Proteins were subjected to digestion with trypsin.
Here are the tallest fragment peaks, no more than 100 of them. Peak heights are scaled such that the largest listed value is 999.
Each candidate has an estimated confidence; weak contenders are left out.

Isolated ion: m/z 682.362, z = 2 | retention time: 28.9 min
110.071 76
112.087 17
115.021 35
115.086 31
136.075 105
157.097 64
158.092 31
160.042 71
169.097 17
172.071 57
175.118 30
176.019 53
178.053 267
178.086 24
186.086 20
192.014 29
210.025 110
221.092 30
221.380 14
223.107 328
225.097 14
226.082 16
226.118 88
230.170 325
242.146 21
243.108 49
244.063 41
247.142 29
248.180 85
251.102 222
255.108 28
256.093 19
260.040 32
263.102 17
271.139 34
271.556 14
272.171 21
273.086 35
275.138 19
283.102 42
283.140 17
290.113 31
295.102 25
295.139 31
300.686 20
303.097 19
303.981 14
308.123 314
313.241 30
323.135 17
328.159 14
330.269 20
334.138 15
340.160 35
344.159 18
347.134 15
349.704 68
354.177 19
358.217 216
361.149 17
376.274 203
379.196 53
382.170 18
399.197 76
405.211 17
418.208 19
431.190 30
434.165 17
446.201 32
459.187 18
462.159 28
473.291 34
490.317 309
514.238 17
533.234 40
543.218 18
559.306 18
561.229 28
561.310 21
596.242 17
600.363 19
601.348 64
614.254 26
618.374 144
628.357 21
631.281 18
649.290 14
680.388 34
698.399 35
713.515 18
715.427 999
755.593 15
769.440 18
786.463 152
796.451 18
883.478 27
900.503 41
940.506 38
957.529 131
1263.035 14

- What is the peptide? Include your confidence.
  SYGVGNAPQNK(tmt) [confident]

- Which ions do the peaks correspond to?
  376.274,y1
490.317,y2
618.374,y3
715.427,y4
786.463,y5
900.503,y6
957.529,y7
251.102,b2
308.123,b3
649.290,b7
473.291,y2-17
600.363,y3-18
601.348,y3-17
698.399,y4-17
769.440,y5-17
883.478,y6-17
940.506,y7-17
290.113,b3-18
446.201,b5-18
561.229,b6-17
631.281,b7-18
223.107,a2
157.097,int GV
158.092,int NA-28
169.097,int AP
172.071,int GN
186.086,int NA
221.092,int YG
226.118,int PQ
243.108,int QN
271.139,int VGN
283.140,int NAP
328.159,int GVGN
340.160,int PQN
136.075,immonium Y
230.170,intact tag

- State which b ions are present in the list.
  b2, b3 and b7.

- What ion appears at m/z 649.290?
  The ion b7 gives the peak at m/z 649.290; it corresponds to the first 7 residues (SYGVGNA), charge 1+.

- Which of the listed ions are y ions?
  y1, y2, y3, y4, y5, y6 and y7.